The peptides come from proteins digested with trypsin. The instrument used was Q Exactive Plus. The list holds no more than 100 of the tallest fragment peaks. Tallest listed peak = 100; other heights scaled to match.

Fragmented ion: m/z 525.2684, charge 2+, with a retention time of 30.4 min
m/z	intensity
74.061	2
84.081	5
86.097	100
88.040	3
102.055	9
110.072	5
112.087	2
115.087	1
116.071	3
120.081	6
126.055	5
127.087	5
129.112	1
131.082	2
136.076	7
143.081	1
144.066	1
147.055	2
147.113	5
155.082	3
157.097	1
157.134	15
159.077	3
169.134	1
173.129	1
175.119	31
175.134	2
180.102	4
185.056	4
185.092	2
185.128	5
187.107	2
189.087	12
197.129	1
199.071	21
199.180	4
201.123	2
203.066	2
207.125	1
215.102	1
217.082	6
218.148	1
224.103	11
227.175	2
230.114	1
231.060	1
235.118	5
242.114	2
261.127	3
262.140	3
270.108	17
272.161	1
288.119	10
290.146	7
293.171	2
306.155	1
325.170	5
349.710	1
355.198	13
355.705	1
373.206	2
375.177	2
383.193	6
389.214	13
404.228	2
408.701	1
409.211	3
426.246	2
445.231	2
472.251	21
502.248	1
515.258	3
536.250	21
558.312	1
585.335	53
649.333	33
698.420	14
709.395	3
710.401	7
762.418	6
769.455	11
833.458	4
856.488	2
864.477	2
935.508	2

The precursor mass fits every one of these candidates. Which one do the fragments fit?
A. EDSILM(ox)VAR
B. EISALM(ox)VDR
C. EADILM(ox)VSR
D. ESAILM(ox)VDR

Option: D; peptide: ESAILM(ox)VDR. A count of matched b and y ions gives 1 for A, 6 for B, 1 for C and 10 for D.

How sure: 0.99
Labelled peaks:
- 175.119: y1 +R
- 290.146: y2 +D
- 389.214: y3 +V
- 536.250: y4 +M(ox)
- 649.333: y5 +L
- 325.170: y5²⁺
- 762.418: y6 +I
- 833.458: y7 +A
- 217.082: b2 +ES
- 288.119: b3 +A
- 472.251: y4-CH4SO
- 585.335: y5-CH4SO
- 293.171: y5-CH4SO²⁺
- 698.420: y6-CH4SO
- 769.455: y7-CH4SO
- 856.488: y8-CH4SO
- 199.071: b2-H2O
- 270.108: b3-H2O
- 383.193: b4-H2O
- 102.055: a1
- 189.087: a2
- 131.082: int(SA-CO)
- 157.134: int(AI-CO)
- 159.077: int(SA)
- 185.128: int(AI)
- 187.107: int(VD-CO)
- 199.180: int(IL-CO)
- 215.102: int(VD)
- 227.175: int(IL)
- 261.127: int(LM(ox))
- 272.161: int(SAI)
- 86.097: immonium L/I
- 88.040: immonium D
- 112.087: immonium R-NH3
- 129.112: immonium R